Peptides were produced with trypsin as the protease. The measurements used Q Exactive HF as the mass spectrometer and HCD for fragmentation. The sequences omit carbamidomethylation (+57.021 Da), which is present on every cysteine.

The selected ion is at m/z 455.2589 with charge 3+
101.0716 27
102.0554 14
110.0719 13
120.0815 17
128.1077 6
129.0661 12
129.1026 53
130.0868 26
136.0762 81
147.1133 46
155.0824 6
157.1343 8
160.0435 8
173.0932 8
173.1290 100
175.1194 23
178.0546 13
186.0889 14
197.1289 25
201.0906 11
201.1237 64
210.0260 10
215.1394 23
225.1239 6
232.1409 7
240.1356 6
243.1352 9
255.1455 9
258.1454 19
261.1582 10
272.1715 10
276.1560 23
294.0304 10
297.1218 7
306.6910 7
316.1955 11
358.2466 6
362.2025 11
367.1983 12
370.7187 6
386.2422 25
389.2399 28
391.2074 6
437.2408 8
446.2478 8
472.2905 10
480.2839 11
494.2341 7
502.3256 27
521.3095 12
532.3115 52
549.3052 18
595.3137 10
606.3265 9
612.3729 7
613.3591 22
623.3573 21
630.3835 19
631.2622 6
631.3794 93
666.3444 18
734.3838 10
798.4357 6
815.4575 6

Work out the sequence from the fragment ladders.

The precursor, m/z 455.2589 with charge state 3+, has neutral mass 1362.755 Da.

y ladder, read from the C-terminal end, beginning with water plus a proton (19.018):
y1 147.1133: +128.0955 = K
y2 276.1560: +129.0427 = E
y3 389.2399: +113.0839 = L/I
y4 502.3256: +113.0857 = L/I
y5 630.3835: +128.0579 = Q
y7 815.4575: +185.0740 = a gap (could be A + N, or G + Q, in either order)
Whole peptide (MH+) minus the last y ion: 548.30 = an unassigned stretch

b ladder from the N-terminus, baseline proton = 1.007:
b(n) 386.2422: +385.2349 = an unassigned stretch
b(n) 549.3052: +163.0630 = Y
b(n) 606.3265: +57.0213 = G
b(n) 734.3838: +128.0573 = Q

So far the sequence reads [385.2349]YGQQLLEK, with masses in place of the unread parts. Each L may be isoleucine.

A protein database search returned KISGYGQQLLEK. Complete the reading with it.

KISG weighs 385.233, for the gap of 385.2349.
Its calculated mass is 1362.751 Da, and the precursor gives 1362.755.

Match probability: 0.99
Marked peaks: 101.07 imm. Q; 102.06 imm. E; 129.10 y1-H2O; 130.09 y1-NH3; 136.08 imm. Y; 147.11 y1; 258.15 y2-H2O; 276.16 y2; 306.69 y5-H2O++; 358.25 a4; 370.72 y6-H2O++; 386.24 b4; 389.24 y3; 502.33 y4; 521.31 a5; 549.31 b5; 606.33 b6; 612.37 y5-H2O; 613.36 y5-NH3; 630.38 y5; 734.38 b7; 798.44 y7-NH3; 815.46 y7